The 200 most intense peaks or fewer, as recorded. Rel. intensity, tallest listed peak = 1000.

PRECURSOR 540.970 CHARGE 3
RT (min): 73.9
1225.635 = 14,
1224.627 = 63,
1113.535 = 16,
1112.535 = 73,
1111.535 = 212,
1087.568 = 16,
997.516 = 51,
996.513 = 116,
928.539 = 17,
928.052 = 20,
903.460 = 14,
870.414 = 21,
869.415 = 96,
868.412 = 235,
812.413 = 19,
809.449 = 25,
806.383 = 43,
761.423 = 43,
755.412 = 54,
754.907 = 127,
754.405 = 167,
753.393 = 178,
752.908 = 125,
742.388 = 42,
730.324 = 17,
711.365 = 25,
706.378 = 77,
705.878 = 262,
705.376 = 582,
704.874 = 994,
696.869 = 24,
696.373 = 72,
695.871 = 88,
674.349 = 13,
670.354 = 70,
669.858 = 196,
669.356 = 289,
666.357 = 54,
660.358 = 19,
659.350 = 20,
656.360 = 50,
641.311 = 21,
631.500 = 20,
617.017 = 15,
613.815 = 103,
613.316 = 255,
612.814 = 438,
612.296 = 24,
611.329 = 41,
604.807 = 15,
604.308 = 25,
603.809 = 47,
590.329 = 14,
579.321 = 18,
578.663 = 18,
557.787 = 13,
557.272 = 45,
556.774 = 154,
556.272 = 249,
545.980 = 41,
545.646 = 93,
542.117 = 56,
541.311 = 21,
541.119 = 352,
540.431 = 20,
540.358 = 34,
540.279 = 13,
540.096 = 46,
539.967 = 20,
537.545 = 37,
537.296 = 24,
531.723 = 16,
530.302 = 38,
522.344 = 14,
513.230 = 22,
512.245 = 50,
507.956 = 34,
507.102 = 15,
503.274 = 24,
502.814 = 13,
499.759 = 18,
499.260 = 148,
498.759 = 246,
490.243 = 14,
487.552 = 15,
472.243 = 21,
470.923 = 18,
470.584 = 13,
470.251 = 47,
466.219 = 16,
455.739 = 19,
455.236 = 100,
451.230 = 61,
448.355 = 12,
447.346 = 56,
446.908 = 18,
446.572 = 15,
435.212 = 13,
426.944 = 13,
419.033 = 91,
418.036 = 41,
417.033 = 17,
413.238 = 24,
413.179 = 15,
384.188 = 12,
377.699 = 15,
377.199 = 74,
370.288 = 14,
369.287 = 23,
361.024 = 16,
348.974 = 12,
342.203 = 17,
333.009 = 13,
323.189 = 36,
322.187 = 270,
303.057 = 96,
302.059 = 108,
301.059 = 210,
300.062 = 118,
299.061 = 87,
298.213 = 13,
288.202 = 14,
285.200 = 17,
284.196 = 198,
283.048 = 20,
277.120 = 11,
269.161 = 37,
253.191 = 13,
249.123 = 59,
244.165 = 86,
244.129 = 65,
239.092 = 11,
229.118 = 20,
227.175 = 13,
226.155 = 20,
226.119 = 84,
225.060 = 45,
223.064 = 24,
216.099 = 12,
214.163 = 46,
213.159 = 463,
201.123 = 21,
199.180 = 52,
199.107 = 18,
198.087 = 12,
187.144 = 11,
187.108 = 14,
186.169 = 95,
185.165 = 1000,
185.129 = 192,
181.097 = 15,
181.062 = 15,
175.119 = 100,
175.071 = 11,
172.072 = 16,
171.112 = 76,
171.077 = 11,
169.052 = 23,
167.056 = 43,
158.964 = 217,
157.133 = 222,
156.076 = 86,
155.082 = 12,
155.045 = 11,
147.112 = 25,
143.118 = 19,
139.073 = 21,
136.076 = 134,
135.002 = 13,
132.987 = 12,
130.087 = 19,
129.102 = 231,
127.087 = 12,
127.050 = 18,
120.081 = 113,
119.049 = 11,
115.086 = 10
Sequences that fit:
  LVALIDKDSSKEFR	99%
Calculated mass: 1619.8883 Da; Share of listed intensity explained: 67%; Backbone bonds with an ion: 13 of 13; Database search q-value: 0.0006; Measured neutral mass: 1619.888 Da
What each peak is: 120.08: immonium F, 143.12: int VA-CO, 157.13: int AL-CO, 171.11: int VA, 175.07: int SS, 175.12: y1+, 185.13: int AL, 185.17: a2+, 186.17: a2+ 13C, 199.18: int LI-CO, 201.12: int ID-CO, 213.16: b2+, 214.16: b2+ 13C, 226.12: y3++, 227.18: int LI, 229.12: int ID, 244.13: int DK, 249.12: int EF-CO, 277.12: int EF, 284.20: b3+, 285.20: b3+ 13C, 298.21: int ALI, 322.19: y2+, 323.19: y2+ 13C, 342.20: int LID, 377.20: y6++, 377.70: y6++ 13C, 413.24: int ALID, 446.57: y11+++, 446.91: y11+++ 13C, 451.23: y3+, 470.25: y12+++, 470.58: y12+++ 13C, 470.92: y12+++ 13C2, 472.24: int IDKD, 490.24: y8-NH3++, 498.76: y8++, 499.26: y8++ 13C, 499.76: y8++ 13C2, 503.27: y13+++, 556.27: y9++, 556.77: y9++ 13C, 557.27: y9++ 13C2, 579.32: y4+, 603.81: y10-H2O++, 604.31: y10-H2O++ 13C, 604.81: y10-H2O++ 13C2, 612.81: y10++, 613.32: y10++ 13C, 613.82: y10++ 13C2, 666.36: y5+, 669.36: y11++, 669.86: y11++ 13C, 670.35: y11++ 13C2, 695.87: y12-H2O++, 696.37: y12-H2O++ 13C, 696.87: y12-H2O++ 13C2, 704.87: y12++, 705.38: y12++ 13C, 705.88: y12++ 13C2, 706.38: y12++ 13C3, 753.39: y6+, 868.41: y7+, 869.42: y7+ 13C, 870.41: y7+ 13C2, 996.51: y8+, 997.52: y8+ 13C, 1111.54: y9+, 1112.54: y9+ 13C, 1113.54: y9+ 13C2, 1224.63: y10+, 1225.64: y10+ 13C

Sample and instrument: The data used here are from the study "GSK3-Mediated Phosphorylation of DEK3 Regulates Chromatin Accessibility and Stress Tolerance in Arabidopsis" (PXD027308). The origin of the sample is Arabidopsis thaliana. Sample conditions: material: seedling nuclei; time: 10 days old; genotype: DEK3 T313D-GFP (phospho-mimic); treatment: GFP immunoprecipitation; extract: anti-GFP pull-down of cross-linked nuclear extract. The proteins had been digested by trypsin. Which instrument and fragmentation? Q Exactive and HCD.